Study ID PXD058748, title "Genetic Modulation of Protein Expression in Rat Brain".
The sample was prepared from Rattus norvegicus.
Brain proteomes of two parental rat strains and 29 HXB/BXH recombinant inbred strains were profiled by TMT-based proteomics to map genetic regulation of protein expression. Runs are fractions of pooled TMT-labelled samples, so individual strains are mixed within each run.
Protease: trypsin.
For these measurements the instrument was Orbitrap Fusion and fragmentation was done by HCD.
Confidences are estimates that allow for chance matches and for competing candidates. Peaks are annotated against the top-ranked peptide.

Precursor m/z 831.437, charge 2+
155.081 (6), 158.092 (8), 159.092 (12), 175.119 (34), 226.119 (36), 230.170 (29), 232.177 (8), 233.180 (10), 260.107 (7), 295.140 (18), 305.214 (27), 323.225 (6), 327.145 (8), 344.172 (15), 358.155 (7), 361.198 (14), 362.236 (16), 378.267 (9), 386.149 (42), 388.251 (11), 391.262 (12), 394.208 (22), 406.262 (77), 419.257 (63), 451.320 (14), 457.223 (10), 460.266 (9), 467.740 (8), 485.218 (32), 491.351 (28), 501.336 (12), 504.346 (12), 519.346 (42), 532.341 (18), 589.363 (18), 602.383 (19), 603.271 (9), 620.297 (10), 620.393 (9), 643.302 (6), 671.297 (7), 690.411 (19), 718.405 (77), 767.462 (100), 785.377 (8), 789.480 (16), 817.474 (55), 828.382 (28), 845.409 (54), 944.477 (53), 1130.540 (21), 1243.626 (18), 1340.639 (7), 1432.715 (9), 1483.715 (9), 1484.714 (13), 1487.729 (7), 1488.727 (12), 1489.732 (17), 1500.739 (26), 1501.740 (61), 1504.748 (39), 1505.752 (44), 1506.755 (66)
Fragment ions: 158.092 (y1-NH3) | 159.092 (immonium W) | 175.119 (y1) | 305.214 (whole tag) | 344.172 (y2-NH3) | 361.198 (y2) | 386.149 (int(PQC[+57.0215])) | 391.262 (a1) | 419.257 (b1) | 460.266 (y3) | 485.218 (int(VPQC[+57.0215])) | 504.346 (a2) | 532.341 (b2) | 589.363 (b3) | 603.271 (y4-NH3) | 620.297 (y4) | 671.297 (int(PQC[+57.0215]VW)) | 690.411 (a4) | 718.405 (b4) | 789.480 (a5) | 817.474 (b5) | 828.382 (y6-NH3) | 845.409 (y6) | 944.477 (y7) | 1130.540 (y9) | 1243.626 (y10)
Shortlist: {"[+304.2071]-NLGEVPQC[+57.0215]VWR": "99%"}
Monoisotopic mass: 1660.8680 Da; Explained intensity: 45%; Cleavages seen: 9 of 10